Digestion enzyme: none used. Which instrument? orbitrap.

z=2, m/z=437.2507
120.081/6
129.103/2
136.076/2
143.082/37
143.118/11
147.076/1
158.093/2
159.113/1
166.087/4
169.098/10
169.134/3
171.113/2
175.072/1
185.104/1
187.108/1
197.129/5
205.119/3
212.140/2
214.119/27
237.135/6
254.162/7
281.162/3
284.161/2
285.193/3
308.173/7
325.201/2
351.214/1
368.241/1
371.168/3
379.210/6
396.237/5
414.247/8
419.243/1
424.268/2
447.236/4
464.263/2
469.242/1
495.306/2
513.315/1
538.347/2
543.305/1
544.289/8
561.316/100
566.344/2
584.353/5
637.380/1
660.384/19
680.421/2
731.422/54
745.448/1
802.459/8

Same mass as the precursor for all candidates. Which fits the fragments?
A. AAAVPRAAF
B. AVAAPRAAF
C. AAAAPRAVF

Option A.

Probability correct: 99%
Identified fragments: 120.081 Imm-F | 143.082 b2 | 143.118 int AV-CO | 166.087 y1 | 169.134 int VP-CO | 171.113 int AV | 197.129 int VP | 214.119 b3 | 254.162 int PR | 281.162 y5++ | 325.201 int PRA | 396.237 int PRAA | 424.268 int AVPR | 447.236 y4-NH3 | 464.263 y4 | 538.347 a6 | 544.289 y5-NH3 | 561.316 y5 | 566.344 b6 | 637.380 b7 | 660.384 y6 | 731.422 y7 | 802.459 y8